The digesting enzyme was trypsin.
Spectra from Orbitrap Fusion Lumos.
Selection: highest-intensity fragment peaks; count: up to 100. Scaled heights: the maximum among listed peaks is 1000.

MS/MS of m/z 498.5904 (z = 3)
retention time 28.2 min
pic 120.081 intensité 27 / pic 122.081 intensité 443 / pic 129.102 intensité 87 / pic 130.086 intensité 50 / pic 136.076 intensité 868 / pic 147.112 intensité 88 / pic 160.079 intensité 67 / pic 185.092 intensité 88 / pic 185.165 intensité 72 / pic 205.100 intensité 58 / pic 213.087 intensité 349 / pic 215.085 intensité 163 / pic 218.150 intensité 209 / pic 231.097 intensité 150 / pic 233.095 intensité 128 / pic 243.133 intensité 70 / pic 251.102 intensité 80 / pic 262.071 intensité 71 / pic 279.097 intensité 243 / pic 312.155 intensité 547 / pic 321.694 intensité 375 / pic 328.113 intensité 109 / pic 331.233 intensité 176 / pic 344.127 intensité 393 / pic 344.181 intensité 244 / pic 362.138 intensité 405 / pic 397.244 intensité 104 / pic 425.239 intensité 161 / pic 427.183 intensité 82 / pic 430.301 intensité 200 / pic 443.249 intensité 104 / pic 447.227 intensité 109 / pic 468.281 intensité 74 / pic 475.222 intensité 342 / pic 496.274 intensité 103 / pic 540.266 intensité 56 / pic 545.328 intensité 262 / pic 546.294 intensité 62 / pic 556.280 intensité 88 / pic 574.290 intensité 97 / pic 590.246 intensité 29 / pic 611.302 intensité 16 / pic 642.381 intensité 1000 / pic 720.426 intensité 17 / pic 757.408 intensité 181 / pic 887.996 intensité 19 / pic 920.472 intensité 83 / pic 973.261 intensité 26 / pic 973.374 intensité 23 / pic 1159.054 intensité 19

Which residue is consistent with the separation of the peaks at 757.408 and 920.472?
For a gap of 163.064, the match is tyrosine (Y), with residue mass 163.063.

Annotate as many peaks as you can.
129.102 (y1-H2O) | 130.086 (y1-NH3) | 136.076 (imm. Y) | 147.112 (y1) | 185.092 (int(DP-CO)) | 205.100 (a2) | 213.087 (int(DP)) | 215.085 (b2-H2O) | 218.150 (y2) | 231.097 (int(TE)) | 233.095 (b2) | 243.133 (int(EL)) | 251.102 (int(YD-CO)) | 279.097 (int(YD)) | 312.155 (int(PDV)) | 321.694 (y6 2+) | 328.113 (int(DPD)) | 331.233 (y3) | 344.127 (b3-H2O) | 344.181 (int(TEL)) | 362.138 (b3) | 425.239 (int(PDVI)) | 427.183 (int(DPDV)) | 430.301 (y4) | 443.249 (int(TELV)) | 447.227 (a4) | 475.222 (b4) | 496.274 (int(PDVIA)) | 545.328 (y5) | 546.294 (a5) | 556.280 (b5-H2O) | 574.290 (b5) | 642.381 (y6) | 757.408 (y7) | 920.472 (y8)

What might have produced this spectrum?
MTELVYDPDVIAK 0.99

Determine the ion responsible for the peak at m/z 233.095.
Peak at m/z 233.095, assigned b2: the first 2 residues (MT), charge 1+.

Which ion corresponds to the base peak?
The annotation at m/z 642.381 is y6, which stands for the last 6 residues (PDVIAK), charge 1+.